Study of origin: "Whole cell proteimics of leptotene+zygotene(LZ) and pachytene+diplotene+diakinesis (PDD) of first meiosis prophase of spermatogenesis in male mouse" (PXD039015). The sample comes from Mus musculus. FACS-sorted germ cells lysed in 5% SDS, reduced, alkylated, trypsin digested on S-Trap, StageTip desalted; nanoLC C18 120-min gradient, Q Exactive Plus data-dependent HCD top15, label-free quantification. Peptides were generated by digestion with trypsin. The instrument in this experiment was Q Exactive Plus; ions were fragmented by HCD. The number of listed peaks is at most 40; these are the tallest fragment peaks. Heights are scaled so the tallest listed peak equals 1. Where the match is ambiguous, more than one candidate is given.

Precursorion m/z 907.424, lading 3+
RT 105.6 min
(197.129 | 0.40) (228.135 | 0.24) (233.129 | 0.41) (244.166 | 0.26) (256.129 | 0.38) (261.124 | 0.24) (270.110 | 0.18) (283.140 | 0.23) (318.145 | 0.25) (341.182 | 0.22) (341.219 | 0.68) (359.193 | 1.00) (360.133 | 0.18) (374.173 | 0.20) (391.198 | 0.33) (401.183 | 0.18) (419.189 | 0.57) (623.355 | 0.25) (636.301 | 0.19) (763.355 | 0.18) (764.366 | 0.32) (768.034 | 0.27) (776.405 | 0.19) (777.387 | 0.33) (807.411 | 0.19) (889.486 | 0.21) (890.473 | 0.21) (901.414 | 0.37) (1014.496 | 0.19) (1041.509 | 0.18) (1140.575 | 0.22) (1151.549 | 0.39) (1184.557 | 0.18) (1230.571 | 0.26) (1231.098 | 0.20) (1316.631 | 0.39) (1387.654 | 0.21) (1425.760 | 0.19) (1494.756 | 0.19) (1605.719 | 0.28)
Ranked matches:
#1 YPGTPGDLNSISMASSQLHQYNPDK (90%)
PTMs: none | Chemical formula: C117H178N32O41S | Intensity explained: 60% | Protein: A-kinase anchor protein 9 (Akap9, Q70FJ1) | Residues: 3740-3764 | Protein's organism: Mus musculus
Annotation: 359.193 is y3; 419.189 is b4; 233.129 is a2; 1151.549 is y21++; 1316.631 is y11; 256.129 is internal PGT; 901.414 is y7; 391.198 is a4; 764.366 is y6; 1605.719 is y14; 1230.571 is y23++; 318.145 is b3; 228.135 is internal LN; 261.124 is b2; 341.182 is y3-H2O; 1387.654 is y12; 374.173 is y6-NH3++; 1014.496 is y8; 636.301 is y5; 1184.557 is b12-H2O; 401.183 is b4-H2O; 270.110 is internal PGD